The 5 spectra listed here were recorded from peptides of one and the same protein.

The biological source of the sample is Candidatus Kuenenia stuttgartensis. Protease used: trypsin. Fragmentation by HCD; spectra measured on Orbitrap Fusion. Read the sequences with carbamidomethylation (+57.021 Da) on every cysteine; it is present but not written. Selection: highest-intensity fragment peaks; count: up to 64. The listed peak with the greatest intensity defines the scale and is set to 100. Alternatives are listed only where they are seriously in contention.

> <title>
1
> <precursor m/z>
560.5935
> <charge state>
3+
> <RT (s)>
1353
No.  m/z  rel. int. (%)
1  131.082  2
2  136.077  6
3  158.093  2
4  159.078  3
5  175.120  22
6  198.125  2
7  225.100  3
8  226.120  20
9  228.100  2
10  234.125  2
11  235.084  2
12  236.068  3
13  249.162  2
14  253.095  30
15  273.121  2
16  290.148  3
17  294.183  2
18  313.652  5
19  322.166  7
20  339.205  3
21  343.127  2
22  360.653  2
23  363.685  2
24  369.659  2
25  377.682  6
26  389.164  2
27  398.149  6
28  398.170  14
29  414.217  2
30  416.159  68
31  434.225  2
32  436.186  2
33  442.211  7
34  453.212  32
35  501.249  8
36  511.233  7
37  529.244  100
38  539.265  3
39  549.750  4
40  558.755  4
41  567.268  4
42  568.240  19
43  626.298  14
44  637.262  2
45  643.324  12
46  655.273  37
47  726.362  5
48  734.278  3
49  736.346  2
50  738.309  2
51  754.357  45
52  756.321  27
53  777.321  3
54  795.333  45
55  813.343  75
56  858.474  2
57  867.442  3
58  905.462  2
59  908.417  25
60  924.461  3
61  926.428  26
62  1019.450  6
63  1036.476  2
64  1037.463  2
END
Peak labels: [(175.12, "y(1)"), (290.15, "y(2)"), (453.21, "y(3)"), (568.24, "y(4)"), (655.27, "y(5)"), (756.32, "y(6)"), (813.34, "y(7)"), (926.43, "y(8)"), (253.10, "b(2)"), (416.16, "b(3)"), (529.24, "b(4)"), (626.30, "b(5)"), (313.65, "b(5) 2+"), (754.36, "b(6)"), (377.68, "b(6) 2+"), (867.44, "b(7)"), (434.23, "b(7) 2+"), (924.46, "b(8)"), (158.09, "y(1)-NH3"), (273.12, "y(2)-NH3"), (436.19, "y(3)-NH3"), (637.26, "y(5)-H2O"), (738.31, "y(6)-H2O"), (369.66, "y(6)-H2O 2+"), (795.33, "y(7)-H2O"), (398.17, "y(7)-H2O 2+"), (908.42, "y(8)-H2O"), (1036.48, "y(9)-H2O"), (1037.46, "y(9)-NH3"), (567.27, "y(10)-H2O 2+"), (235.08, "b(2)-H2O"), (398.15, "b(3)-H2O"), (511.23, "b(4)-H2O"), (736.35, "b(6)-H2O"), (225.10, "a(2)"), (501.25, "a(4)"), (726.36, "a(6)"), (131.08, "int(GT-CO)"), (159.08, "int(GT)"), (198.13, "int(PQ-CO)"), (226.12, "int(PQ)"), (339.21, "int(LPQ)"), (414.22, "int(HYL)"), (136.08, "Y immonium")]
Candidate peptides:
1) DHYLPQLGTSDYDR: very high

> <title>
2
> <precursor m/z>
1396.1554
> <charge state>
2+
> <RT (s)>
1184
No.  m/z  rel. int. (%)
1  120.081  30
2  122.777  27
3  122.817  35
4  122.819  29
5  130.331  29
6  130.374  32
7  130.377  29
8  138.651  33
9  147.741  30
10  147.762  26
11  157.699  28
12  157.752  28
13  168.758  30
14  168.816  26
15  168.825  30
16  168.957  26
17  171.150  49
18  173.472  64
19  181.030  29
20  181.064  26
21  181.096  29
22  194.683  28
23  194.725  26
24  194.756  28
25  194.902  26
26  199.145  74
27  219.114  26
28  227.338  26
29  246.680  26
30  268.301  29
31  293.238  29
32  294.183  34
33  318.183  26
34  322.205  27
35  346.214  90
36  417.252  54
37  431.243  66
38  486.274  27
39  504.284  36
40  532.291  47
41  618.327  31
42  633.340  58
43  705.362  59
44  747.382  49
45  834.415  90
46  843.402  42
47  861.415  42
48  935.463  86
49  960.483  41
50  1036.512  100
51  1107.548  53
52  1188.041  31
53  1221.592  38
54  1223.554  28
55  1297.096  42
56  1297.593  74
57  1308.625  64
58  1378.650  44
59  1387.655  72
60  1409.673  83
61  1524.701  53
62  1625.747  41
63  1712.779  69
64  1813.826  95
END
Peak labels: [(294.18, "y(2)"), (431.24, "y(3)"), (532.29, "y(4)"), (633.34, "y(5)"), (747.38, "y(6)"), (834.42, "y(7)"), (935.46, "y(8)"), (1036.51, "y(9)"), (1107.55, "y(10)"), (1221.59, "y(11)"), (1308.63, "y(12)"), (1409.67, "y(13)"), (1524.70, "y(14)"), (1625.75, "y(15)"), (1712.78, "y(16)"), (1813.83, "y(17)"), (1188.04, "y(23) 2+"), (1223.55, "y(24) 2+"), (1297.10, "y(25) 2+"), (199.15, "b(2)"), (346.21, "b(3)"), (417.25, "b(4)"), (504.28, "b(5)"), (618.33, "b(6)"), (705.36, "b(7)"), (486.27, "b(5)-H2O"), (861.42, "b(9)-H2O"), (960.48, "b(10)-H2O"), (171.15, "a(2)"), (1387.66, "precursor-NH3 2+"), (219.11, "int(FA)"), (318.18, "int(VFA)"), (120.08, "F immonium"), (1297.59, "y(25) 2+ M+1")]
Candidate peptides:
1) VVFASNSSSVTSTDTSNATTSNTTHFK: very high

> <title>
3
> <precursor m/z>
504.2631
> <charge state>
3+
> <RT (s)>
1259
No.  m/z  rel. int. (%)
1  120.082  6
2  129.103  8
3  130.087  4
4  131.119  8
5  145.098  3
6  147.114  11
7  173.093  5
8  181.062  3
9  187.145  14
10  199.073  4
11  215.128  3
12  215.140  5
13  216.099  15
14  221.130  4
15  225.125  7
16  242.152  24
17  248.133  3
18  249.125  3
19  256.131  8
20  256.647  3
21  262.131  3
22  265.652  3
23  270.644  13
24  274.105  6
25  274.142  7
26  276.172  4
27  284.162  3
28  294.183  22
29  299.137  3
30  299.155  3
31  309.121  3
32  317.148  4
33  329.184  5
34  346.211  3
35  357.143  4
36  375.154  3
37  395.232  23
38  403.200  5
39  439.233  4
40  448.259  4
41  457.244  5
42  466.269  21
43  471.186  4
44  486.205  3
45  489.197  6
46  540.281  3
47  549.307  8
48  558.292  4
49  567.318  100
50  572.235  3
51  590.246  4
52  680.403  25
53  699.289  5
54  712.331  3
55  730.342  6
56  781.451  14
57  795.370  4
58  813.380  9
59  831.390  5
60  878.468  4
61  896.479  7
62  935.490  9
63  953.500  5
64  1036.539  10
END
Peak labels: [(147.11, "y(1)"), (294.18, "y(2)"), (395.23, "y(3)"), (466.27, "y(4)"), (567.32, "y(5)"), (284.16, "y(5) 2+"), (680.40, "y(6)"), (781.45, "y(7)"), (896.48, "y(8)"), (953.50, "y(9)"), (242.15, "b(2)"), (329.18, "b(3)"), (457.24, "b(4)"), (558.29, "b(5)"), (730.34, "b(7)"), (831.39, "b(8)"), (129.10, "y(1)-H2O"), (130.09, "y(1)-NH3"), (276.17, "y(2)-H2O"), (448.26, "y(4)-H2O"), (549.31, "y(5)-H2O"), (878.47, "y(8)-H2O"), (935.49, "y(9)-H2O"), (1036.54, "y(10)-H2O"), (225.13, "b(2)-NH3"), (439.23, "b(4)-H2O"), (540.28, "b(5)-H2O"), (712.33, "b(7)-H2O"), (813.38, "b(8)-H2O"), (145.10, "int(TA-CO)"), (173.09, "int(TA)"), (187.15, "int(TI-CO)"), (215.14, "int(TI)"), (216.10, "int(QS)"), (221.13, "int(TF-CO)"), (249.13, "int(TF)"), (256.13, "int(TAT-H2O)"), (274.11, "int(TGD)"), (274.14, "int(TAT)"), (299.14, "int(SQT-H2O)"), (317.15, "int(SQT)"), (375.15, "int(TGDT)"), (120.08, "F immonium")]
Candidate peptides:
1) IQSQTGDTITATFK: very high

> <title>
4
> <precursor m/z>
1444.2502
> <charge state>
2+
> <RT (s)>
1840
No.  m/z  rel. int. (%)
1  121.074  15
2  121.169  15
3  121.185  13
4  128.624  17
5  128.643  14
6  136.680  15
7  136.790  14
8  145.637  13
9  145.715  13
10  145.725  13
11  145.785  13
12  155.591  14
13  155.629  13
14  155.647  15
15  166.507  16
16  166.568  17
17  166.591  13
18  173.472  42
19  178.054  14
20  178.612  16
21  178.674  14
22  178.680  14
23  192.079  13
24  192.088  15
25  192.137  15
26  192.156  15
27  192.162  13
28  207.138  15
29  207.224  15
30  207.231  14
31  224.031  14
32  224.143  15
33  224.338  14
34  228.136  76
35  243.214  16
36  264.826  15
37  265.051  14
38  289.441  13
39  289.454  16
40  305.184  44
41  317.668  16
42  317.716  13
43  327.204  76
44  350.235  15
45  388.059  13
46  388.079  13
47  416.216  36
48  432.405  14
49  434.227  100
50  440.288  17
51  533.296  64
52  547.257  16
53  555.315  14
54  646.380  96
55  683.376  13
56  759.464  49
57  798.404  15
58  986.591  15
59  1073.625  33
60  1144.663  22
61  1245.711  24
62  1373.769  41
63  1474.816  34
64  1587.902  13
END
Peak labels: [(305.18, "y(3)"), (434.23, "y(4)"), (533.30, "y(5)"), (646.38, "y(6)"), (759.46, "y(7)"), (986.59, "y(9)"), (1073.63, "y(10)"), (1144.66, "y(11)"), (1245.71, "y(12)"), (1373.77, "y(14)"), (1474.82, "y(15)"), (1587.90, "y(16)"), (228.14, "b(2)"), (327.20, "b(3)"), (440.29, "b(4)"), (555.32, "b(5)"), (683.38, "b(6)"), (798.40, "b(7)"), (416.22, "y(4)-H2O")]
Candidate peptides:
1) VQVIDQDSATGDALTGATASNIILVETGK: very high

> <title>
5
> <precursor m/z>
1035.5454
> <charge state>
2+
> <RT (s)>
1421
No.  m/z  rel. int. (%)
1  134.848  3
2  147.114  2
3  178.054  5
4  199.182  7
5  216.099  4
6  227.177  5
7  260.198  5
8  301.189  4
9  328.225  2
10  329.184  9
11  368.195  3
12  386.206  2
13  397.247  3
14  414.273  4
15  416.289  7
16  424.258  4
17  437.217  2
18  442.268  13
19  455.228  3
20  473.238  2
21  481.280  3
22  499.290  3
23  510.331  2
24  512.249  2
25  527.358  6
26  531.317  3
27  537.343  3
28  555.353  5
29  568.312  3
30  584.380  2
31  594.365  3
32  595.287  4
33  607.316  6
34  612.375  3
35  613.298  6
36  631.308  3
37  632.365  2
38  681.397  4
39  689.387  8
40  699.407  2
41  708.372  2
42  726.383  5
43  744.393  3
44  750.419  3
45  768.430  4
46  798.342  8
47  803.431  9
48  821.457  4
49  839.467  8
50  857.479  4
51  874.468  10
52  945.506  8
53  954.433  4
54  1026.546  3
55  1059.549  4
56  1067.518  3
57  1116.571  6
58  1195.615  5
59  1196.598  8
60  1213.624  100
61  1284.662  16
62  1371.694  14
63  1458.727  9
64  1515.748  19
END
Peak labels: [(147.11, "y(1)"), (260.20, "y(2)"), (416.29, "y(4)"), (531.32, "y(5)"), (632.37, "y(6)"), (689.39, "y(7)"), (803.43, "y(8)"), (874.47, "y(9)"), (945.51, "y(10)"), (1059.55, "y(11)"), (1116.57, "y(12)"), (1213.62, "y(13)"), (607.32, "y(13) 2+"), (1284.66, "y(14)"), (1371.69, "y(15)"), (1458.73, "y(16)"), (1515.75, "y(17)"), (227.18, "b(2)"), (328.23, "b(3)"), (442.27, "b(5)"), (555.35, "b(6)"), (612.38, "b(7)"), (699.41, "b(8)"), (857.48, "b(10)"), (1195.62, "y(13)-H2O"), (1196.60, "y(13)-NH3"), (424.26, "b(5)-H2O"), (537.34, "b(6)-H2O"), (594.37, "b(7)-H2O"), (681.40, "b(8)-H2O"), (768.43, "b(9)-H2O"), (839.47, "b(10)-H2O"), (199.18, "a(2)"), (414.27, "a(5)"), (527.36, "a(6)"), (584.38, "a(7)"), (1026.55, "precursor-H2O 2+"), (216.10, "int(TGG)"), (329.18, "int(ITGG)")]
Candidate peptides:
1) LITGGLGSSAPGNAANGTDGVLK: very high

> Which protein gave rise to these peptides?
S-layer protein (KsCSTR_09970, A0A6G7GLF5, Kuenenia stuttgartiensis).